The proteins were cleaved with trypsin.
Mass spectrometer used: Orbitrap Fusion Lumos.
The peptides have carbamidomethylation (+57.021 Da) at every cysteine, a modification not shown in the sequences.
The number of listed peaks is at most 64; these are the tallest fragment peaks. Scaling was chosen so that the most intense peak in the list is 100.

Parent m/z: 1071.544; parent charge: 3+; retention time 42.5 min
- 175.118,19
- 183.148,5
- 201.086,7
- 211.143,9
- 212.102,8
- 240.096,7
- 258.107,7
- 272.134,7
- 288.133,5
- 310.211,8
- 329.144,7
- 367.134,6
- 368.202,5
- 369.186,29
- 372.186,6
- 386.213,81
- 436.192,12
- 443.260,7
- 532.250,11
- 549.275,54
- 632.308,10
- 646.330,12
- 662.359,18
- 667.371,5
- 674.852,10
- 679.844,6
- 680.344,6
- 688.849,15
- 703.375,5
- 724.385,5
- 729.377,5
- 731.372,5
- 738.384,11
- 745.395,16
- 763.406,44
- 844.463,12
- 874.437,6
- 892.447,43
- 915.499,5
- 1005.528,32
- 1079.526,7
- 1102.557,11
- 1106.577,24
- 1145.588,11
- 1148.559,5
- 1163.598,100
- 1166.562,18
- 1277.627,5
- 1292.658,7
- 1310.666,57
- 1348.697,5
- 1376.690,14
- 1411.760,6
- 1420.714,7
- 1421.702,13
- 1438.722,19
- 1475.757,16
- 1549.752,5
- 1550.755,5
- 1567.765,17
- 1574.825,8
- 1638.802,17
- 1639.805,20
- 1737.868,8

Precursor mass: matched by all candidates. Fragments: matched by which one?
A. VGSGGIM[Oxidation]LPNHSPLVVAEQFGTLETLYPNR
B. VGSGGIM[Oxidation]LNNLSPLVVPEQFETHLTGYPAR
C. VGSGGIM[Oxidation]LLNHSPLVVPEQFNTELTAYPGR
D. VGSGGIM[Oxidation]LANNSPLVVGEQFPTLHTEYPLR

Option A: VGSGGIM[Oxidation]LPNHSPLVVAEQFGTLETLYPNR. Match counts for b and y ions: 23 for A, 3 for B, 3 for C and 2 for D.

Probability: 99%
Peak identities:
1163.598: y10
386.213: y3
1310.666: y11
549.275: y4
763.406: y6
892.447: y7
1005.528: y8
369.186: y3-NH3
1106.577: y9
1639.805: y14 isotope
1438.722: y12
175.118: y1
1166.562: b12
662.359: y5
1638.802: y14
1567.765: y13
1475.757: b15
745.395: y6-H2O
688.849: b14^2+
1376.690: b14
1421.702: y12-NH3
646.330: PNHSPL internal
436.192: PNHS internal
532.250: y4-NH3
738.384: b15^2+
1102.557: b12-CH4SO
1145.588: y10-H2O
632.308: b13^2+
211.143: LP internal
1737.868: y15
1574.825: b16
310.211: PLV internal
212.102: PN internal
1292.658: y11-H2O
329.144: AEQ internal
272.134: y2-NH3
258.107: EQ internal
201.086: AE internal
1420.714: y12-H2O
1079.526: b11
240.096: EQ-H2O internal
1411.760: b15-CH4SO
874.437: y7-H2O
680.344: b14-H2O^2+ isotope
679.844: b14-H2O^2+
1550.755: y13-H2O isotope
731.372: b8
368.202: y3-H2O
667.371: b8-CH4SO
1348.697: a14
703.375: a8
183.148: LP-CO internal
1549.752: y13-H2O
729.377: b15-H2O^2+